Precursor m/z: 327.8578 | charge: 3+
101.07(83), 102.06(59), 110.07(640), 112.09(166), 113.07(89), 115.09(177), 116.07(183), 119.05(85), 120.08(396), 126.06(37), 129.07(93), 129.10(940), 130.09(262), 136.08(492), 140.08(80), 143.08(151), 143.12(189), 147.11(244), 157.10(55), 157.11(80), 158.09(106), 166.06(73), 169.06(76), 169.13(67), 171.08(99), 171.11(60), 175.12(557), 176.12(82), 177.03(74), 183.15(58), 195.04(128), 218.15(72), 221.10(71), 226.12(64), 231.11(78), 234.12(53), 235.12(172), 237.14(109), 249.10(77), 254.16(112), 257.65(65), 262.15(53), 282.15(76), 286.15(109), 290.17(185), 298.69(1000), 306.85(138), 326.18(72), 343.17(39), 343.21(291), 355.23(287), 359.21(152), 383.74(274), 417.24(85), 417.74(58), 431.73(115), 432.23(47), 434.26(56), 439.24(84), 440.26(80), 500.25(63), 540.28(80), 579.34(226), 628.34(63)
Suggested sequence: NTGIPRPAR
Probability correct: 0.99
Modified residues: none
Theoretical neutral mass: 980.5516 Da
Intensity explained: 32%
Bonds covered: 6 of 8
Taxon: Neurospora crassa
Observed mass: 980.552 Da
Fragment ions: 298.69 y5++, 175.12 y1, 343.21 y3, 355.23 y6++, 383.74 y7++, 579.34 y5-NH3, 290.17 y5-NH3++, 112.09 imm. R-NH3, 158.09 y1-NH3, 157.11 y1-H2O, 326.18 y3-NH3, 434.26 y8++

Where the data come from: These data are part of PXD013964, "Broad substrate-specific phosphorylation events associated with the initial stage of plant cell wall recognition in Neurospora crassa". The biological material was derived from Neurospora crassa. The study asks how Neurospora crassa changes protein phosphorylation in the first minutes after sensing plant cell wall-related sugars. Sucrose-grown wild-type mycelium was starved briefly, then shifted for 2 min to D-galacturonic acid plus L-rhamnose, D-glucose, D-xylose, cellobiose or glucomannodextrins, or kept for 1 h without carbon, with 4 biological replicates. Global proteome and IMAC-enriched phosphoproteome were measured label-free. The sample: strain: FGSC 2489; genotype: wild type; medium: Vogel's salts, pre-grown on 2% sucrose; treatment: cellobiose; dose: 0.5%; time: 2 minute. Enzyme used for proteolysis: trypsin. Data were collected on Q Exactive.